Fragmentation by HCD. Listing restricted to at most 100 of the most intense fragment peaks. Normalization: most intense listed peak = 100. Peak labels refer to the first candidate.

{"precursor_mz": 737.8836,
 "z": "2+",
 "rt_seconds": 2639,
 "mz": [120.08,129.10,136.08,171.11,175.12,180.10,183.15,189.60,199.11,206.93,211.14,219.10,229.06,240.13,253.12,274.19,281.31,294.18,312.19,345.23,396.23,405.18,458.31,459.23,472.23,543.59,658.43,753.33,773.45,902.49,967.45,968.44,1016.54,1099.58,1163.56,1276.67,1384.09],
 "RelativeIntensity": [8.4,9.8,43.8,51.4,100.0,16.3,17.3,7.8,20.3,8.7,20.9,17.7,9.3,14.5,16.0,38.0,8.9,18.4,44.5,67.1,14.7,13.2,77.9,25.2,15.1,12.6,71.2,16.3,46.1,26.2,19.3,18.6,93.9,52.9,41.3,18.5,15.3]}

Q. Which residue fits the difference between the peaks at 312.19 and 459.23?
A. The residue matching the gap of 147.04 is methionine (M) with oxidation, residue mass 147.04.

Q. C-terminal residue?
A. R, arginine.

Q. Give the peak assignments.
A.
175.12: y1
1016.54: y9
458.31: y4
658.43: y6
345.23: y3
1099.58: y10-CH4SO
171.11: a2
773.45: y7
312.19: b3
1163.56: y10
274.19: y2
902.49: y8
459.23: b4
211.14: internal-PL
199.11: b2
1276.67: y11
294.18: b3-H2O
183.15: internal-PL-CO
472.23: internal-PLM[Oxidation]N

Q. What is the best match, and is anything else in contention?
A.
1) TPLM[Oxidation]NEDSILAVR, almost certain

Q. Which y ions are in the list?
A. y1, y2, y3, y4, y6, y7, y8, y9, y10 and y11.